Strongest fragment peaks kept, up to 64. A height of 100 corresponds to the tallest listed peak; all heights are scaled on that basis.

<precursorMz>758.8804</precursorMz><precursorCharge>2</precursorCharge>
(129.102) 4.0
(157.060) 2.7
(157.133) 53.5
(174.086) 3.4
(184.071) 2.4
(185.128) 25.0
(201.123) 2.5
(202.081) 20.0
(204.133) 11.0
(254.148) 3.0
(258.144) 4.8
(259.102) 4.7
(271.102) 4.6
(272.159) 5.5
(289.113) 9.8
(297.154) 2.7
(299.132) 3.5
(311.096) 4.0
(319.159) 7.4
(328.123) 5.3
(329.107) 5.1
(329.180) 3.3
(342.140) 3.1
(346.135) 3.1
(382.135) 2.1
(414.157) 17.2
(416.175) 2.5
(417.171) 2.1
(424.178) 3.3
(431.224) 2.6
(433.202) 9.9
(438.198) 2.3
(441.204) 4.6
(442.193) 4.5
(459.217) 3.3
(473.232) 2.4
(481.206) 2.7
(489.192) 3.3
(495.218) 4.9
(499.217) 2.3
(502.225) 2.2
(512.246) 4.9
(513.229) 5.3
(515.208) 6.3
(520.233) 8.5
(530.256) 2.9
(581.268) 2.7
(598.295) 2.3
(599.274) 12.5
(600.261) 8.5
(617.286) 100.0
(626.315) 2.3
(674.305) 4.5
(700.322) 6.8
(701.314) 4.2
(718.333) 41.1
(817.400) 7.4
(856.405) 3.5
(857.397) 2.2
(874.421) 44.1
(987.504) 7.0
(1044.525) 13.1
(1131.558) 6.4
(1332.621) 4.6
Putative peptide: AISNSGLGVTPSNDGK
Posterior probability: 99%
Mods: none; Calculated monoisotopic mass: 1515.7529 Da; Precursor error: -4.4 ppm; Bonds covered: 13 of 15; Species: Nitrospira moscoviensis; Observed mass: 1515.746 Da
Fragment ions:
y2	204.133
y3	319.159
y4	433.202
y5	520.233
y6	617.286
y7	718.333
y8	817.400
y9	874.421
y10	987.504
y11	1044.525
y12	1131.558
y14	1332.621
b2	185.128
b3	272.159
b5	473.232
b6	530.256
y1-H2O	129.102
y4-NH3	416.175
y5-H2O	502.225
y6-H2O	599.274
y6-NH3	600.261
y7-H2O	700.322
y9-H2O	856.405
y9-NH3	857.397
b3-H2O	254.148
b6-H2O	512.246
b6-NH3	513.229
b7-NH3	626.315
a2	157.133
int SN-CO	174.086
int SN-H2O	184.071
int IS	201.123
int SN	202.081
int SGL	258.144
int NSG	259.102
int SNS-H2O	271.102
int SNS	289.113
int PSN	299.132
int SNSG	346.135
int PSND	414.157

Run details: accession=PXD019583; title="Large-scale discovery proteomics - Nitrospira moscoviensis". Sampled organism(s): Nitrospira moscoviensis. The sample: run type: fraction series; strain: M-1; genome: NZ_CP011801.1; material: cells; medium: NOB mineral salts medium with nitrite; setting: membrane bioreactor, steady state; extract: soluble protein fraction, high pH reversed-phase fractionated; fraction: high pH fraction 3. The peptides come from proteins digested with trypsin. Acquired on Q Exactive.